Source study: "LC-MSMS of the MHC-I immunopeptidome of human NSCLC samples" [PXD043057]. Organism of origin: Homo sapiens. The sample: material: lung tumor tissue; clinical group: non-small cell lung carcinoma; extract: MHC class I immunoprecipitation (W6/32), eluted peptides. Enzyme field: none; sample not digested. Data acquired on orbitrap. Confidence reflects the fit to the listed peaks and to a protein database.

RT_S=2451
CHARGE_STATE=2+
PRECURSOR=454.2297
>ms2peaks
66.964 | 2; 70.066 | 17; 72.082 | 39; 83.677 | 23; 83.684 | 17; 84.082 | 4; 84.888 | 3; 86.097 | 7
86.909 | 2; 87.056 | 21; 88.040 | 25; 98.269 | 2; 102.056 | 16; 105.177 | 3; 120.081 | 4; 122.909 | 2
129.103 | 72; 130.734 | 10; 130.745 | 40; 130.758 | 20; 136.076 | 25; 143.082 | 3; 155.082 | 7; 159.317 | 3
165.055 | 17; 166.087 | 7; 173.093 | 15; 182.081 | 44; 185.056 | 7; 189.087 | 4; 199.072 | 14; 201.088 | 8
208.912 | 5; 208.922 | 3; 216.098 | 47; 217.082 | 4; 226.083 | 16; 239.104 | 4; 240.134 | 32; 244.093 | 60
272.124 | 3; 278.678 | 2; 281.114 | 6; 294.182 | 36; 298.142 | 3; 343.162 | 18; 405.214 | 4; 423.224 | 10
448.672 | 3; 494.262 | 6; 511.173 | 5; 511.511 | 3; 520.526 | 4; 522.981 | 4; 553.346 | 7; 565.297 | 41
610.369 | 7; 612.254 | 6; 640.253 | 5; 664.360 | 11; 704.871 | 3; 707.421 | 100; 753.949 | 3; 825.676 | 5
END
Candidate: NEVAAEKF
Match probability: 99%
Modifications: none; Theoretical neutral mass: 906.4447 Da; Mass error: +0.2 ppm; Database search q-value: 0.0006; Protein's organism: Homo sapiens
What each peak is: [(72.082, "Imm-V"), (84.082, "Imm-K-17"), (87.056, "a1"), (102.056, "Imm-E"), (120.081, "Imm-F"), (166.087, "y1"), (216.098, "a2"), (226.083, "b2-18"), (244.093, "b2"), (272.124, "internal AAE"), (294.182, "y2"), (343.162, "b3"), (405.214, "y3-18"), (423.224, "y3"), (494.262, "y4"), (565.297, "y5")]